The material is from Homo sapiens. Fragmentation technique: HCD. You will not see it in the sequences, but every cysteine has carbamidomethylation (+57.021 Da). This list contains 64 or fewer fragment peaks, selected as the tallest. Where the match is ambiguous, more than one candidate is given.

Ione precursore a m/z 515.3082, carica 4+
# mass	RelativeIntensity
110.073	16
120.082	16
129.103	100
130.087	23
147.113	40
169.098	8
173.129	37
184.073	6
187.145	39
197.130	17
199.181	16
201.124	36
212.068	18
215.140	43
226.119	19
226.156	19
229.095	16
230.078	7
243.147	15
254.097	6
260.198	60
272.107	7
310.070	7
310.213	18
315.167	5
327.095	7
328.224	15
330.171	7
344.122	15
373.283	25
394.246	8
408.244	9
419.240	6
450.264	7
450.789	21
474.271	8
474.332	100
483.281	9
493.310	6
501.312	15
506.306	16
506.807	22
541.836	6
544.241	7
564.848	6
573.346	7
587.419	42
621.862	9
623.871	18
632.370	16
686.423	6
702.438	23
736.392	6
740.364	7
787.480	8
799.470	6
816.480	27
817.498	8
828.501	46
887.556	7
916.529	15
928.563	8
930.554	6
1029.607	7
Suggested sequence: KNPKFSILTVNNDITLLK
ID confidence: confident, 99%
Mods: none | Molecular formula: C94H160N24O27 | Precursor mass error: +7.4 ppm | Observed mass: 2057.204 Da
Marked peaks: 120.082 -> F immonium, 129.103 -> y1-H2O+, 130.087 -> y1-NH3+, 147.113 -> y1+, 173.129 -> internal SI-CO, 187.145 -> y3++, 197.130 -> internal LT-H2O, 201.124 -> internal SI, 215.140 -> internal LT, 226.119 -> b2-NH3+, 226.156 -> internal PK, 229.095 -> internal NN, 230.078 -> internal ND, 243.147 -> b2+, 260.198 -> y2+, 310.213 -> internal ILT-H2O, 315.167 -> internal TVN, 328.224 -> internal ILT, 344.122 -> internal NND, 373.283 -> y3+, 408.244 -> b7++, 474.332 -> y4+, 483.281 -> y17++++, 506.306 -> b9-H2O++, 564.848 -> b10++, 573.346 -> internal PKFSI, 587.419 -> y5+, 621.862 -> b11++, 686.423 -> internal PKFSIL, 702.438 -> y6+, 736.392 -> b13++, 799.470 -> y7-NH3+, 816.480 -> y7+, 928.563 -> b8+, 1029.607 -> b9+